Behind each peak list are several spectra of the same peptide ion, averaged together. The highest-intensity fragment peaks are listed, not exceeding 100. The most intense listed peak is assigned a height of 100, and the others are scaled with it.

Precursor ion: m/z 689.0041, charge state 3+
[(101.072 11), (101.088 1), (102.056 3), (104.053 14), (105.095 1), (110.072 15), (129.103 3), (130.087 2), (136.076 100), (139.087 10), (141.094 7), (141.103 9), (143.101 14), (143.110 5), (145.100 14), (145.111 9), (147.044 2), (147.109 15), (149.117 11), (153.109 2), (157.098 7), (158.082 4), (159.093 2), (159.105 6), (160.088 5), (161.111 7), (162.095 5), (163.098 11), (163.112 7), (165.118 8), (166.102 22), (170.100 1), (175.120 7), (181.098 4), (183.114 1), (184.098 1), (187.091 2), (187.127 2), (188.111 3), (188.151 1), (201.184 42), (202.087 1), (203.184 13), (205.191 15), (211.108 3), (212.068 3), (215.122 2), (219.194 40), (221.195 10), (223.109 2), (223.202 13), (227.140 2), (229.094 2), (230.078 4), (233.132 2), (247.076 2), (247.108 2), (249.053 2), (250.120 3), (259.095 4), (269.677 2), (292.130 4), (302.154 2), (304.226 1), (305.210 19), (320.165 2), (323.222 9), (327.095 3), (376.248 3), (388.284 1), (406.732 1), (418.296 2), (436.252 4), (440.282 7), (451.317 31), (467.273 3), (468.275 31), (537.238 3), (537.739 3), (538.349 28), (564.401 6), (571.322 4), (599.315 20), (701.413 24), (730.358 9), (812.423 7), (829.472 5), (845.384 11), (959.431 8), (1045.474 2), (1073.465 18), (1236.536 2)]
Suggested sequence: [+304.2054]-YMMDNNYQYSK[+304.2054] - secure, 99%
PTMs: an iTRAQ 8-plex tag on the N-terminus and an iTRAQ 8-plex tag on K11; Calculated mass: 2063.9906 Da; Intensity explained: 45%; Cleavages seen: 10 of 10
Fragment matches: y1 (451.32) | y2 (538.35) | y2++ (269.68) | y3 (701.41) | y4 (829.47) | b1 (468.28) | b2 (599.32) | b3 (730.36) | b4 (845.38) | b5 (959.43) | b6 (1073.47) | b7 (1236.54) | y4-NH3++ (406.73) | a1 (440.28) | a2 (571.32) | a6 (1045.47) | internal NN (229.09) | internal DN (230.08) | internal MD (247.08) | internal YQ (292.13) | imm(Q) (101.07) | imm(M) (104.05) | imm(Y) (136.08) | cleaved tag (305.21)

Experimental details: Taxon: Escherichia coli. Fragmentation by HCD.